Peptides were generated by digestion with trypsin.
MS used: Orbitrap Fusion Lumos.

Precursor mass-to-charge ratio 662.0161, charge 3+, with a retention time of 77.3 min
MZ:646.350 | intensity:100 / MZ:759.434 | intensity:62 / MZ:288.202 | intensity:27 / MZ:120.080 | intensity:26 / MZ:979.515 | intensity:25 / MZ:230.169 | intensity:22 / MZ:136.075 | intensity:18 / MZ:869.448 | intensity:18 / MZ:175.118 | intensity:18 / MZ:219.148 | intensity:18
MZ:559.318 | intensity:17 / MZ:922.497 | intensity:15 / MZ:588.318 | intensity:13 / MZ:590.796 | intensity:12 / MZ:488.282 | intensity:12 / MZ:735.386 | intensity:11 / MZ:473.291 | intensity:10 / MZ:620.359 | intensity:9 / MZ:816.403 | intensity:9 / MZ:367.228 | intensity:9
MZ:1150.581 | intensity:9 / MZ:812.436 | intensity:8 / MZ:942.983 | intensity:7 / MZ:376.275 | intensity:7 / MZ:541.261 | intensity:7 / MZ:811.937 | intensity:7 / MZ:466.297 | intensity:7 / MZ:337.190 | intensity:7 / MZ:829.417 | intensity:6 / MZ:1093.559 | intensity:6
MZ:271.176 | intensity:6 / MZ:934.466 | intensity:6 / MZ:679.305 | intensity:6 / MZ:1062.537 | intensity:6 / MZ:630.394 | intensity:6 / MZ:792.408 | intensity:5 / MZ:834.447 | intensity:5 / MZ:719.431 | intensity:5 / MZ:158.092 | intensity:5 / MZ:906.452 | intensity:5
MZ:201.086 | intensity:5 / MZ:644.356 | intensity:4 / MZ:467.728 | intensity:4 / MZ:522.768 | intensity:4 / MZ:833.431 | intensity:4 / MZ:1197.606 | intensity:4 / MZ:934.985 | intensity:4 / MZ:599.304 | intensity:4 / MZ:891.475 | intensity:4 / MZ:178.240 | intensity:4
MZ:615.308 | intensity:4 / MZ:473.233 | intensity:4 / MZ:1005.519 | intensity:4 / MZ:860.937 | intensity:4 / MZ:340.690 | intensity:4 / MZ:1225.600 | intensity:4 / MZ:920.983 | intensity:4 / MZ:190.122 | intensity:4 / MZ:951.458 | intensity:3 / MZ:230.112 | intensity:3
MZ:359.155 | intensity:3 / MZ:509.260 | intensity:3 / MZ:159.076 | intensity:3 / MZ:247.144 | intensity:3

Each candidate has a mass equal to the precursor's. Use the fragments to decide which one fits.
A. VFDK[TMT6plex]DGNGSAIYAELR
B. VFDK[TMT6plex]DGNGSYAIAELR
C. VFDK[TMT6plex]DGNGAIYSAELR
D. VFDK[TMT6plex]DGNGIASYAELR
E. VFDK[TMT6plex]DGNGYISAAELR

VFDK[TMT6plex]DGNGYISAAELR (E). Matching the b and y ions to the spectrum gives 16 for A, 16 for B, 16 for C, 17 for D and 20 for E.

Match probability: 0.99
Marked peaks: 120.080 -> imm F; 136.075 -> imm Y; 158.092 -> y1-NH3; 159.076 -> int(SA); 175.118 -> y1; 201.086 -> int(AE); 219.148 -> a2; 230.112 -> int(SAA); 230.169 -> intact tag; 247.144 -> b2; 271.176 -> y2-NH3; 288.202 -> y2; 359.155 -> int(SAAE); 473.291 -> int(DK[TMT6plex]); 488.282 -> y4; 522.768 -> b8-H2O++; 559.318 -> y5; 588.318 -> int(DK[TMT6plex]D); 620.359 -> int(FDK[TMT6plex]); 644.356 -> int(K[TMT6plex]DGN); 646.350 -> y6; 719.431 -> b4; 735.386 -> int(FDK[TMT6plex]D); 759.434 -> y7; 811.937 -> y13++; 812.436 -> y13++ isotope; 834.447 -> b5; 860.937 -> y14-NH3++; 869.448 -> y14++; 891.475 -> b6; 922.497 -> y8; 934.466 -> y15-NH3++; 942.983 -> y15++; 979.515 -> y9; 1005.519 -> b7; 1062.537 -> b8; 1093.559 -> y10; 1150.581 -> y11; 1197.606 -> a9; 1225.600 -> b9